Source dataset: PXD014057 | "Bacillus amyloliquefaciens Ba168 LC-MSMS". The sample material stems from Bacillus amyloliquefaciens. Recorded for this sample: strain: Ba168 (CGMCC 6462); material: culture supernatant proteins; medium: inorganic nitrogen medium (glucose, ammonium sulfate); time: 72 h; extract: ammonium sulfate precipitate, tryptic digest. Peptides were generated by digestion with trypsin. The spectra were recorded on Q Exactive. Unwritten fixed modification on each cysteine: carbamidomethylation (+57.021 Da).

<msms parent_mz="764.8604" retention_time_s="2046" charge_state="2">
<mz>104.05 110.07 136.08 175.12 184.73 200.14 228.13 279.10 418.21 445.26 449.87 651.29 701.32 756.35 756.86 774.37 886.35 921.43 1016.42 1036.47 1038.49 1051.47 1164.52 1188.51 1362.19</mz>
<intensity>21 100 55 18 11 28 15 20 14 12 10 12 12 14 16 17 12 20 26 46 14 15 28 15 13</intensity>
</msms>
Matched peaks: {"175.12": "y1 +R", "418.21": "y3 +NE", "774.37": "y7", "921.43": "y8 +F", "1036.47": "y9 +D", "1164.52": "y10 +Q", "651.29": "y11 2+ +H", "228.13": "b2 +QV", "200.14": "a2", "756.35": "parent-NH3 2+", "110.07": "imm H"}
Candidate sequences:
1) QVHQDFGLADNER | secure
Modified residues: none; Mass error: -0.2 ppm; Bonds covered: 7 of 12; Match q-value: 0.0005; Precursor neutral mass: 1527.706 Da; Order not shown by the fragments: Q1-V2, G7-D10, N11-E12